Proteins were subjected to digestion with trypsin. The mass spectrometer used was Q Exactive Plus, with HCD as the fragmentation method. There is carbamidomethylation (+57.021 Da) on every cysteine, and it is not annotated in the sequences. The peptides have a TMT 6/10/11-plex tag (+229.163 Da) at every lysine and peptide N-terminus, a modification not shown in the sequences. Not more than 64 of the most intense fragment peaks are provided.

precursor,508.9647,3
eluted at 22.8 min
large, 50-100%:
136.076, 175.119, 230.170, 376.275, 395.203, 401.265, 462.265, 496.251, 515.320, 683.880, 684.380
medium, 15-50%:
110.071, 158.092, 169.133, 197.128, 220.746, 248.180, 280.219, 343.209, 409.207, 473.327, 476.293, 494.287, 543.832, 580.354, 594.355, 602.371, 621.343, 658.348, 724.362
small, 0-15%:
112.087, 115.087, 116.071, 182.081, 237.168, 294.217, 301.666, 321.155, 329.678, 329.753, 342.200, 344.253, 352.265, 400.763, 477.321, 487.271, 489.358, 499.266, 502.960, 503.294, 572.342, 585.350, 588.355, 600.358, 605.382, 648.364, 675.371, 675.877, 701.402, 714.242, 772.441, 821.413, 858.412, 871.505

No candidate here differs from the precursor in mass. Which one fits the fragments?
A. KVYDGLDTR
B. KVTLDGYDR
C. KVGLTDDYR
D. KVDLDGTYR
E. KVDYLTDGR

Answer: D

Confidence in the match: 0.99
Ion assignments: 112.087 is imm. R-NH3; 136.076 is imm. Y; 158.092 is y1-NH3; 175.119 is y1; 230.170 is cleaved tag; 294.217 is b1 2+; 321.155 is y2-NH3; 401.265 is b3 2+; 496.251 is y4; 502.960 is prec-H2O 3+; 503.294 is prec-H2O 3+ iso1; 515.320 is b5 2+; 543.832 is b6 2+; 585.350 is b7-H2O 2+; 594.355 is b7 2+; 724.362 is y6
Likely interfering peptide: EQLTAM[+15.9949]QTK [z=3] - 376.275 is y1; 477.321 is y2; 487.271 is b2; 600.358 is b3; 605.382 is y3; 701.402 is b4; 772.441 is b5